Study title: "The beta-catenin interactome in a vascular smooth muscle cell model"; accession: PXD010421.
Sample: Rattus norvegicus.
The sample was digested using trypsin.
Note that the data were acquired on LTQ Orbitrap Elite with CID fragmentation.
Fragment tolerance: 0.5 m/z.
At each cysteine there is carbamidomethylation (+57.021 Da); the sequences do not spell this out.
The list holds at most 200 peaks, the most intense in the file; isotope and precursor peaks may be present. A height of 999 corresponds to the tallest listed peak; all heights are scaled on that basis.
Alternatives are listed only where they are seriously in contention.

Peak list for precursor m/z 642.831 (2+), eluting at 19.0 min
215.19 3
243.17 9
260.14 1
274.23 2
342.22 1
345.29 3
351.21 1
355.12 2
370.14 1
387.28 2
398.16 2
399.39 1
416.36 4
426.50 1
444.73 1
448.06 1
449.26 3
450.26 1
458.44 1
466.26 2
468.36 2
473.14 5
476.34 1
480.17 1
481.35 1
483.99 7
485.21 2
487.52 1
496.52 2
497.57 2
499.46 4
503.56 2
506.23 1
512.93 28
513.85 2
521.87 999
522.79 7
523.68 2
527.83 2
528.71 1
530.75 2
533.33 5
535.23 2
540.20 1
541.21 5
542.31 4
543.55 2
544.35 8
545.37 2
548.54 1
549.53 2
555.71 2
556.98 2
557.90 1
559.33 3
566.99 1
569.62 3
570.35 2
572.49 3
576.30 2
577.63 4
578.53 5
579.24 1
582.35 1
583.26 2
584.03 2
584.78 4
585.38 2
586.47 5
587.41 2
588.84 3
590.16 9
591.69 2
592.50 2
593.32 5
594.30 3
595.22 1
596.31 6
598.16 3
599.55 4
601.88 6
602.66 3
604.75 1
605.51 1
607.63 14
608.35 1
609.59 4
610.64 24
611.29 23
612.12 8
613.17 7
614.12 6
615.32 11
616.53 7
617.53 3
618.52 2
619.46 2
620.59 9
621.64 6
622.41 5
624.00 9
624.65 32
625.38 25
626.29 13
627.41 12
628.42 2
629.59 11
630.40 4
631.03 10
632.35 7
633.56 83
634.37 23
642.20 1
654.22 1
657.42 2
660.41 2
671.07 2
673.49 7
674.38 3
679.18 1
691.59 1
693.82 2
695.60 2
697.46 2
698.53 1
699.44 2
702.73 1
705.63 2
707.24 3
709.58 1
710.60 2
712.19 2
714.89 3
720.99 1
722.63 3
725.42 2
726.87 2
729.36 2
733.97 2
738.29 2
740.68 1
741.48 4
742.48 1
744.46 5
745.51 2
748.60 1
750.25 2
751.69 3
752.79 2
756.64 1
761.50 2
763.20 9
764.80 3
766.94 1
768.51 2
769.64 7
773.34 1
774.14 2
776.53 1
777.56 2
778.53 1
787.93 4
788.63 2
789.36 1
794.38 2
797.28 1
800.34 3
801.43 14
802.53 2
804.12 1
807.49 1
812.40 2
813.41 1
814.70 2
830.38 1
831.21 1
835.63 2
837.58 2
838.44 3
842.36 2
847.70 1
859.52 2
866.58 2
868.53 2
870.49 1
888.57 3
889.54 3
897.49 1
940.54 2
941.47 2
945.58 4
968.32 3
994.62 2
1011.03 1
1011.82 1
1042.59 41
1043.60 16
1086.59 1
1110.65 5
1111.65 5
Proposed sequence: LEPGSGAEAQAVR (weak)
Measured neutral mass: 1283.647 Da
Peak annotations: y11-18^2 at 512.93, y11^2 at 521.87, prec-18^2 at 633.56, y11 at 1042.59, y11 iso1 at 1043.60